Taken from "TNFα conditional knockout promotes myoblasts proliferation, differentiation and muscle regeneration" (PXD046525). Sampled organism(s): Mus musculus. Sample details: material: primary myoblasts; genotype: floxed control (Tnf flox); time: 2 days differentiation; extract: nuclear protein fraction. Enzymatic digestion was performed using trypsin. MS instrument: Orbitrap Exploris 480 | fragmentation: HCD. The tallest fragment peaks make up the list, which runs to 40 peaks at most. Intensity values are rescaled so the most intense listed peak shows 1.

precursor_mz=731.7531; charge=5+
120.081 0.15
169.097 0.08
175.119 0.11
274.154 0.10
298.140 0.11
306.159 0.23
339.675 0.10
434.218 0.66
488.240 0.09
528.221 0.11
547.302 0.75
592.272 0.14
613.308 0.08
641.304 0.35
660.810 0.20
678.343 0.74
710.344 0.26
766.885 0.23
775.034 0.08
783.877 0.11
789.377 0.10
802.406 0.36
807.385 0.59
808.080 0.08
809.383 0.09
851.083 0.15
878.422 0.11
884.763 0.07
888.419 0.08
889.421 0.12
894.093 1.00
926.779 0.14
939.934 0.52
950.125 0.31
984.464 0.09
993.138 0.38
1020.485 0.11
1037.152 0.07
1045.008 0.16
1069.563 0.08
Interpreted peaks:
894.09  b24^3
547.30  y4
678.34  y5
434.22  y3
807.39  y6
939.93  b17^2
993.14  b27^3
802.41  b15^2
641.30  b6
950.13  b26^3
710.34  b13^2
306.16  y2
766.89  b14^2
660.81  b12^2
1045.01  b19^2
851.08  b23^3
120.08  imm(F)
592.27  int PHVEE
878.42  y7
298.14  int EPA
175.12  y1
783.88  y13^2
528.22  b5
274.15  y4^2
339.68  y5^2
789.38  y6-H2O
488.24  y8^2
775.03  b21^3
613.31  a6
169.10  int PA
Proposed peptides: {"FGGEHIPNSPFHVLAC(cam)DPLPHVEEPAEMLQMR": "confident, 99%"}
Mods: carbamidomethylation on C16
Molecular formula: C162H244N44O47S3
Error: +2.0 ppm
Explained intensity: 90%
Cleavages seen: 18 of 31
Protein: Filamin-C (Flnc, Q8VHX6)
Organism: Mus musculus
Residues whose order the peaks leave open: F1-H5, P7-H12, C16-D17, P18-L19, P20-H21, V22-E23